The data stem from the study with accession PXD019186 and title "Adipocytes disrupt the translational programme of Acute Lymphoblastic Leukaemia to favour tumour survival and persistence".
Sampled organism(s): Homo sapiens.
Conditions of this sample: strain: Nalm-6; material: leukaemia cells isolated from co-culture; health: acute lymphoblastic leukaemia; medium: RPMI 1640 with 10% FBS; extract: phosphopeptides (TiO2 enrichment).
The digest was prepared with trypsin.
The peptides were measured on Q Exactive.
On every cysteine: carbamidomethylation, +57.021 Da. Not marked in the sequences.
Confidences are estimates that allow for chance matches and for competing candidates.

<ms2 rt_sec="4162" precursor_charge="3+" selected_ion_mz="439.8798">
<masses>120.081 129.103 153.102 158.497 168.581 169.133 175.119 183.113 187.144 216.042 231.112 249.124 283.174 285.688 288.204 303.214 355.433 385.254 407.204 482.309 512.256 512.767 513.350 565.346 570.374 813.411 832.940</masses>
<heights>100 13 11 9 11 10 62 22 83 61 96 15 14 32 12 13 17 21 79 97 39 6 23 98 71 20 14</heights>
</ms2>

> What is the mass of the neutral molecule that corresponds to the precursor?
Applying (m/z − 1.00728) × 3 yields 1316.618 Da.

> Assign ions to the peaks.
120.081 -> imm F, 175.119 -> y1, 216.042 -> imm Y(ph), 249.124 -> a2, 285.688 -> y5^2, 303.214 -> y2, 407.204 -> y6^2, 512.256 -> y8-H2O^2, 513.350 -> y4, 570.374 -> y5, 813.411 -> y6

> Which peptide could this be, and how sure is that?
{"EFEVY[+79.9663]GPIKR": 0.99}

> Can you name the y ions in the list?
y1, y2, y4, y5 and y6.

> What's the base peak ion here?
Ion: imm F. m/z: 120.081. Corresponds to the immonium ion of phenylalanine.

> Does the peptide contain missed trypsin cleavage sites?
No cut occurred after K9, so the count is 1.

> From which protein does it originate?
U1 small nuclear ribonucleoprotein 70 kDa (SNRNP70, P08621), residues 122 to 131.